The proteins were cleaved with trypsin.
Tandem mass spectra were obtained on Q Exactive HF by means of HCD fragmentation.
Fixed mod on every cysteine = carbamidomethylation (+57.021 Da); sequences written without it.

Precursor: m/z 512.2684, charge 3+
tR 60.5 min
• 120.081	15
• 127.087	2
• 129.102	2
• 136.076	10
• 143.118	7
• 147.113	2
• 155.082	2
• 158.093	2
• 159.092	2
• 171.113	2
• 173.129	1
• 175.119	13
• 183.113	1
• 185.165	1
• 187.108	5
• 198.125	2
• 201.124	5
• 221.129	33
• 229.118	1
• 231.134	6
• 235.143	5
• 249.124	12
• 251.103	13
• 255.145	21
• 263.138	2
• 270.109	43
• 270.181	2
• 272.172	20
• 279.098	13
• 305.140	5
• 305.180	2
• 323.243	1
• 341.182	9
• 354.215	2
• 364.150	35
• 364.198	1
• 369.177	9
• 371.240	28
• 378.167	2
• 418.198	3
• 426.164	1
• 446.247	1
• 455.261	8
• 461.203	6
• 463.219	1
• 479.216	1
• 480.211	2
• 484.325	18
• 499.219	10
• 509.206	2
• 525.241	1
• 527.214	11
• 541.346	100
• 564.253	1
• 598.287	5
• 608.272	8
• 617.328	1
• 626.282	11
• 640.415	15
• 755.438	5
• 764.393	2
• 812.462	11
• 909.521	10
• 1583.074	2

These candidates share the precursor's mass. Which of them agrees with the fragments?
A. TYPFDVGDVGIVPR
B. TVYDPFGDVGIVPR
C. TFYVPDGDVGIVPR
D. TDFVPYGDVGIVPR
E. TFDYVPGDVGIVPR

Best fit: E

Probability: 99%
Peaks accounted for:
175.119,y1
272.172,y2
371.240,y3
484.325,y4
541.346,y5
640.415,y6
755.438,y7
812.462,y8
909.521,y9
455.261,y9^2
249.124,b2
364.150,b3
527.214,b4
626.282,b5
158.093,y1-17
255.145,y2-17
354.215,y3-17
509.206,b4-18
608.272,b5-18
221.129,a2
499.219,a4
598.287,a5
127.087,int PG-28
143.118,int GI-28
155.082,int PG
171.113,int GI
235.143,int YV-28
251.103,int DY-28
263.138,int YV
270.109,int PGD
270.181,int VGI
279.098,int DY
369.177,int VPGD
378.167,int DYV
426.164,int FDY
120.081,imm(F)
136.076,imm(Y)